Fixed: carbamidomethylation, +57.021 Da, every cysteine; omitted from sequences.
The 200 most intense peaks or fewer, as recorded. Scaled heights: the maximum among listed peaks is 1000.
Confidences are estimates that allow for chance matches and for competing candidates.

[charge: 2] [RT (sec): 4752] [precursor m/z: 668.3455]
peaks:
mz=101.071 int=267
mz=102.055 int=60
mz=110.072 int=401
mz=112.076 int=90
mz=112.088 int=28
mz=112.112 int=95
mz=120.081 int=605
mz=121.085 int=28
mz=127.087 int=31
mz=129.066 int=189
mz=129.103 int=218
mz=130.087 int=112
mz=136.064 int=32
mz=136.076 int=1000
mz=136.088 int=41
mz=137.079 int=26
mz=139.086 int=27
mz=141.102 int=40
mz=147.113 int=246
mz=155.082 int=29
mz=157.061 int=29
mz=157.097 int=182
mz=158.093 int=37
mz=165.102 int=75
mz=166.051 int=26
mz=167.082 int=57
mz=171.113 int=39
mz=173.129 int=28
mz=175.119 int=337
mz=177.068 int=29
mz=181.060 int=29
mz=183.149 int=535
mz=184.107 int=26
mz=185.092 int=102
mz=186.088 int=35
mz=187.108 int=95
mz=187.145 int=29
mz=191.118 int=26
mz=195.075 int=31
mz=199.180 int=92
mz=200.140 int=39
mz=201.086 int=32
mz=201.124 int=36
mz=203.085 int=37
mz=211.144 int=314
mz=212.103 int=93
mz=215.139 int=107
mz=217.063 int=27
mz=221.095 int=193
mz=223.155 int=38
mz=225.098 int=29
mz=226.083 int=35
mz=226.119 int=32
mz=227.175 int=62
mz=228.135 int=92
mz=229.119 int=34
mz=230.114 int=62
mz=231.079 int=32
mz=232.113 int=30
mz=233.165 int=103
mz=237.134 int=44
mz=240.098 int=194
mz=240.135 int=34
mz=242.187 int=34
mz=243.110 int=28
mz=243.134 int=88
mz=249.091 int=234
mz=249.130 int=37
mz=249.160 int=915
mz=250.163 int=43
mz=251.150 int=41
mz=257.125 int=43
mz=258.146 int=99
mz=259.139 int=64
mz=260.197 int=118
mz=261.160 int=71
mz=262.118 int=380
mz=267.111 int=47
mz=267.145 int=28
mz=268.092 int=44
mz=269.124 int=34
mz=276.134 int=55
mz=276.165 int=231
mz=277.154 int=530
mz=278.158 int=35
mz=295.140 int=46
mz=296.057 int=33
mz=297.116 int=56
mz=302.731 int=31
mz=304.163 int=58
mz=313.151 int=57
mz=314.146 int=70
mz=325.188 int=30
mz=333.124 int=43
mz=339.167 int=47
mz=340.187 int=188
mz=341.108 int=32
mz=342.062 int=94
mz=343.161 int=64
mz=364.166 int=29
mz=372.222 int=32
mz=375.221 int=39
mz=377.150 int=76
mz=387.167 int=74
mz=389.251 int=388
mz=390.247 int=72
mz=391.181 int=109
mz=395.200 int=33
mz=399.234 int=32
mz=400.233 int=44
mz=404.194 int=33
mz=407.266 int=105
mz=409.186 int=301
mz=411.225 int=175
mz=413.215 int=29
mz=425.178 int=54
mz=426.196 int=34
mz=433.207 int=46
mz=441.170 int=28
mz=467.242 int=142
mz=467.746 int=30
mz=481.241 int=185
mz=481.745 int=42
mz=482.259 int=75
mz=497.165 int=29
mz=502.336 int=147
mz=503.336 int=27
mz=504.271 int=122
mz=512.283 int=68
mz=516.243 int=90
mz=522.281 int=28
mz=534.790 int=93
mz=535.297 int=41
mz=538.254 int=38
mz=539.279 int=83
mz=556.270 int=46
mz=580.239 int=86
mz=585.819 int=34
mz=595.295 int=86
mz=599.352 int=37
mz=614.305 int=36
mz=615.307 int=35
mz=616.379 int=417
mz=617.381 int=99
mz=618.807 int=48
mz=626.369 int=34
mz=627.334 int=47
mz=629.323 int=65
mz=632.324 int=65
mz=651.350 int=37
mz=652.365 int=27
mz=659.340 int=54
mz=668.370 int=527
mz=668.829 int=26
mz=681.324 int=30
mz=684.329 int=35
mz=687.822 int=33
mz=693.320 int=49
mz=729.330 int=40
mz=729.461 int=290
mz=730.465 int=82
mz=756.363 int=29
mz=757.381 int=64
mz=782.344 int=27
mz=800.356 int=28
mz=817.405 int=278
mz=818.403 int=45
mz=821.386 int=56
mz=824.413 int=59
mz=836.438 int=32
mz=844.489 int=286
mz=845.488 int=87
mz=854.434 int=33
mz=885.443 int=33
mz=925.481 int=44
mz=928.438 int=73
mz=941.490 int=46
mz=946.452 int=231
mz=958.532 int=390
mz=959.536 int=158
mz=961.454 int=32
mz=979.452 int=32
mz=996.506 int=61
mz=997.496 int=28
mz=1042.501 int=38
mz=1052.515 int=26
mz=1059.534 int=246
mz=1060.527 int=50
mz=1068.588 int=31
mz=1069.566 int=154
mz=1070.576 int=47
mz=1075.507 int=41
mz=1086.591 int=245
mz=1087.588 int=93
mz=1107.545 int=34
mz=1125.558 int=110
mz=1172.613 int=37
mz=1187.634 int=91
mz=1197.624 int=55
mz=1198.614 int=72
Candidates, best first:
1) YLLEGQQLDEK (confidence 0.98)
Error: +3.5 ppm
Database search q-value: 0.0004
Stretches of unproven order: G5-Q6, D9-E10
Assigned peaks: {"147.113": "y1", "391.181": "y3", "504.271": "y4", "632.324": "y5", "817.405": "y7", "946.452": "y8", "1059.534": "y9", "1172.613": "y10", "277.154": "b2", "129.103": "y1-H2O", "130.087": "y1-NH3", "258.146": "y2-H2O", "928.438": "y8-H2O", "259.139": "b2-H2O", "372.222": "b3-H2O", "249.160": "a2", "659.340": "prec-H2O(2+)", "314.146": "int GQQ", "101.071": "imm. Q", "102.055": "imm. E", "136.076": "imm. Y", "137.079": "imm. Y isotope", "250.163": "a2 isotope", "278.158": "b2 isotope", "818.403": "y7 isotope"}
Probable co-eluting peptide: M[Oxidation]TQNDINILTR (2+, m/z 667.84): y1 175.119, b2 249.091, y2 276.165, b3 377.150, y3 389.251, y4 502.336, y5 616.379, y6 729.461, y7 844.489, y8 958.532, y9 1086.591, y10 1187.634

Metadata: Species listed for the study: Caenorhabditis elegans and Homo sapiens. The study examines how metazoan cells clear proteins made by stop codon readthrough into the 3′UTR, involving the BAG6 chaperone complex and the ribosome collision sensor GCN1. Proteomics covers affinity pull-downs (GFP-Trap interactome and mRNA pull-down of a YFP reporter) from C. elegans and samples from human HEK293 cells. Proteolysis: trypsin. The fragmentation method was HCD, and the measurements were made on Q Exactive HF.